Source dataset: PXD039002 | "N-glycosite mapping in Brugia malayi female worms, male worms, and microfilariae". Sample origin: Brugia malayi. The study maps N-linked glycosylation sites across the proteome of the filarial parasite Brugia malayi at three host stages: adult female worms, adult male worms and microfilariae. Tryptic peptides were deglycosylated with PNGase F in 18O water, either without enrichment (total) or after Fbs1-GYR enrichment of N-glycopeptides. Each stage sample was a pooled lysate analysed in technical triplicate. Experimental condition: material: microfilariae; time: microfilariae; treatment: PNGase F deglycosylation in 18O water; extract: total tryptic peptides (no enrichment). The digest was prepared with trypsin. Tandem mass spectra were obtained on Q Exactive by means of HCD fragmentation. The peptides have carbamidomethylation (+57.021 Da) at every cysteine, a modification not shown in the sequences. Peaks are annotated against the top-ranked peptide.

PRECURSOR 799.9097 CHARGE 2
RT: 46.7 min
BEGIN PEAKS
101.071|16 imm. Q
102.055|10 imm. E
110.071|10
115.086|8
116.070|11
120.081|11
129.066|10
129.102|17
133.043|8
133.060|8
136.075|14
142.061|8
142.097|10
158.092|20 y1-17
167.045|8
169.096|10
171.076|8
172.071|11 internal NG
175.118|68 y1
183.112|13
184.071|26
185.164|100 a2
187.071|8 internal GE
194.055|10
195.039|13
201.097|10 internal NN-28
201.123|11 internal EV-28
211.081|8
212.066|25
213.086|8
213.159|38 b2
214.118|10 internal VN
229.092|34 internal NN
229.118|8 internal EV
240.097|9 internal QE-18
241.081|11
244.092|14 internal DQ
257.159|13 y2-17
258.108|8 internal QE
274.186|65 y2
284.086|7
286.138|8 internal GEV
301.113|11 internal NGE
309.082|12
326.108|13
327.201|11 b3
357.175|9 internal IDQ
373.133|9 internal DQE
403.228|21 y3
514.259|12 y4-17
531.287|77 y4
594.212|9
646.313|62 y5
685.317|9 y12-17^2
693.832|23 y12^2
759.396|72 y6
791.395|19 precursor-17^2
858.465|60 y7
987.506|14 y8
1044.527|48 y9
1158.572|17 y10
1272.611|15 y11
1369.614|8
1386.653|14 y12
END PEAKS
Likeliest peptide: LVNNNGEVIDQEVR, almost certain, 99%
PTMs: none | Elemental formula: C66H111N21O25 | Precursor mass error: -0.7 ppm | Matched intensity: 76% | Bonds covered: 12 of 13 | Protein match: protein-disulfide reductase (Bm1_31550, A0A0K0J682) | Protein positions: 129-142 | Taxon: Brugia malayi | Measured neutral mass: 1597.805 Da | Order not fixed by the main ion series: L1-V2